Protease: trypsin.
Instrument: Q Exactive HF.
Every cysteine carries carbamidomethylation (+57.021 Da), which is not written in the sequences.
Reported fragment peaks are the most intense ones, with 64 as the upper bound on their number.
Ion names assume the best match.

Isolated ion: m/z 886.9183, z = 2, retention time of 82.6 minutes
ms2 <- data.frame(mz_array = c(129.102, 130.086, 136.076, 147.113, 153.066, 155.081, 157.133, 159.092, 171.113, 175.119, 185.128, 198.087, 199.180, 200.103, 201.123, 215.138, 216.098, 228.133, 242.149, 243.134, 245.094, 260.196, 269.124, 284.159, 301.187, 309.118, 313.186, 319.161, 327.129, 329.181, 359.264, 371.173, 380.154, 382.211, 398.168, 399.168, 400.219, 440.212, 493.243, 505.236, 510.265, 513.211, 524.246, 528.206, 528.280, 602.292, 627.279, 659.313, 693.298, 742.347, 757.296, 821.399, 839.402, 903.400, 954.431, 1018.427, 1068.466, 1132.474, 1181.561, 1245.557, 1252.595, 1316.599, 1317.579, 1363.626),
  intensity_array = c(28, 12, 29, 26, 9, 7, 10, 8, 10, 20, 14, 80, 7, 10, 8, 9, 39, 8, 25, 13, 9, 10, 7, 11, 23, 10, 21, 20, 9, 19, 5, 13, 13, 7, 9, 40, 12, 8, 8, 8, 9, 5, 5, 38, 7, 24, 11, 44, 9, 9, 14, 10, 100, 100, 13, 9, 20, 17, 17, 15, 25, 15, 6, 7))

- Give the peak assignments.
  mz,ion
129.10,y1-H2O
130.09,y1-NH3
147.11,y1
159.09,immonium W
198.09,b3-H2O
216.10,b3
301.19,a4
313.19,int ALQ
319.16,y3
327.13,int NDP
329.18,b4
399.17,int PM(+15.99)GP
400.22,int SALQ
440.21,b5-NH3
505.24,y4
510.27,b6-H2O
528.28,b6
602.29,y5
659.31,y6
742.35,y7-CH4SO
839.40,y8-CH4SO
903.40,y8
954.43,y9-CH4SO
1018.43,y9
1132.47,y10
1181.56,y11-CH4SO
1245.56,y11
1252.60,y12-CH4SO
1316.60,y12

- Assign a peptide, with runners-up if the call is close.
  1. GSALQALNDPM(+15.99)GPWGDK (prob. 0.99)

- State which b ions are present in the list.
  b3, b4 and b6.